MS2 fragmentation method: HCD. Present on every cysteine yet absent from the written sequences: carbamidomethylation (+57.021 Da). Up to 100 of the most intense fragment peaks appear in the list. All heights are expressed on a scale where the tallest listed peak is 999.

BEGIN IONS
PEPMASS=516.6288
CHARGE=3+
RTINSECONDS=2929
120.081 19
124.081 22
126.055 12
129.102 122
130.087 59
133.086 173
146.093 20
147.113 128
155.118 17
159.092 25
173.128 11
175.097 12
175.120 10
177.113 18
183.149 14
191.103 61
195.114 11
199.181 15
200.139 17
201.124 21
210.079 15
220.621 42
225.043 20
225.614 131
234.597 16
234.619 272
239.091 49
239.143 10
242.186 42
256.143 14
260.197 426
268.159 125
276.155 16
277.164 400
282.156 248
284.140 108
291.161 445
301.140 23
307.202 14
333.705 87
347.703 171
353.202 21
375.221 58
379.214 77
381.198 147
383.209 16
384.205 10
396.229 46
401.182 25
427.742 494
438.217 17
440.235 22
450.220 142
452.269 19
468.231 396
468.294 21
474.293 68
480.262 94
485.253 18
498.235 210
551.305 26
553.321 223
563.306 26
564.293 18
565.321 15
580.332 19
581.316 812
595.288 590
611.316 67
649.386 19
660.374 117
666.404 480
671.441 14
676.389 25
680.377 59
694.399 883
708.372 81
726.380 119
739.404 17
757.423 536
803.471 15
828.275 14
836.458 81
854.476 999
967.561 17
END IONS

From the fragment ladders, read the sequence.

The precursor's neutral mass is 1546.865 Da, given m/z 516.6288 and charge 3+.

In the y series, reading runs from the C-terminus and begins at water plus a proton (19.018):
y1 147.113: +128.095 = K
y2 260.197: +113.084 = L/I
y3 375.221: +115.024 = D
y4 474.293: +99.072 = V
y5 660.374: +186.081 = W
y6 757.423: +97.049 = P
y7 854.476: +97.053 = P
y8 967.561: +113.085 = L/I
From: last y ion; to: whole peptide (MH+); difference: 580.31 = a gap, not read here

b ions read from the N-terminal end; the starting point is a proton (1.007):
b ion 381.198: +380.191 = a gap, not read here
b ion 468.231: +87.033 = S
b ion 581.316: +113.085 = L/I
b ion 694.399: +113.083 = L/I

From these steps alone: [380.191 Da]SLLPPWVDLK. Any L could be I.

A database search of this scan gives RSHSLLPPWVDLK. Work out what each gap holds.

380.191 Da is RSH, whose residues add up to 380.192.
Its calculated mass is 1546.862 Da, and the precursor gives 1546.865.

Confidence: secure
Explained peaks: y7 (854.476); b6 (694.399); b5 (581.316); internal PPWVD (595.288); y6 (757.423); y7++ (427.742); a6 (666.404); b5++ (291.161); y2 (260.197); b4 (468.231); b4++ (234.619); b5-H2O++ (282.156); a5 (553.321); internal PWVD (498.235); b6++ (347.703); b3 (381.198); b4-H2O (450.220); b4-H2O++ (225.614); y1 (147.113); y1-H2O (129.102); y5 (660.374); internal PW (284.140); internal PPWV (480.262); y7-H2O (836.458); internal PPWVDL (708.372); y6++ (379.214); y4 (474.293); internal PWVDL (611.316); b3++ (191.103); y1-NH3 (130.087); y3 (375.221); b7++ (396.229); y2-H2O (242.186); b5-H2O (563.306); Imm-W (159.092); b6-H2O (676.389); internal WVD (401.182); a4 (440.235); internal SL (201.124); a3 (353.202); b5-NH3 (564.293); y8 (967.561); internal PWV (383.209); internal PW-CO (256.143); internal PP (195.114); internal SL-CO (173.128)